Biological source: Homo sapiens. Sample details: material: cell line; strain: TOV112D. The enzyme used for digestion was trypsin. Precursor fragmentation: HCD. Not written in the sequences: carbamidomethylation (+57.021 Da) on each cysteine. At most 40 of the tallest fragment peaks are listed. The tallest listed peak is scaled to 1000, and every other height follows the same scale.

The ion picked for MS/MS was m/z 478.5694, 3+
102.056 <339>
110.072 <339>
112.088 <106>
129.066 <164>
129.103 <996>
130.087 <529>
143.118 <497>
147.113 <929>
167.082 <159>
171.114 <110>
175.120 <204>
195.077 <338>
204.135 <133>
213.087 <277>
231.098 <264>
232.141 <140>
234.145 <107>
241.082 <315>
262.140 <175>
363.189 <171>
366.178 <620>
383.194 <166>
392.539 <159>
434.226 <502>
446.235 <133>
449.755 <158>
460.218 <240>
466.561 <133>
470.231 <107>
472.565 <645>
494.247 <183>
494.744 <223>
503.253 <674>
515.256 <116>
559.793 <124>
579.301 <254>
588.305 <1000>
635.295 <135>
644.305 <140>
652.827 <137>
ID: EEGINREDKTDK
Assignment confidence: 99%
Other contenders: none close
Mods: none; Molecular formula: C57H96N18O25; Precursor mass error: +4.9 ppm; From protein: Protein PBDC1 (PBDC1, Q9BVG4); Taxon: Homo sapiens
Labelled peaks: 147.113: y1; 262.140: y2; 363.189: y3; 446.235: y7++; 503.253: y8++; 559.793: y9++; 588.305: y10++; 392.539: y10+++; 652.827: y11++; 129.103: y1-H2O; 130.087: y1-NH3; 494.247: y8-H2O++; 494.744: y8-NH3++; 579.301: y10-H2O++; 241.082: b2-H2O; 635.295: b11-H2O++; 102.056: a1; 231.098: a2; 472.565: parent-H2O+++; 143.118: int GI-CO; 171.114: int GI; 112.088: imm R-NH3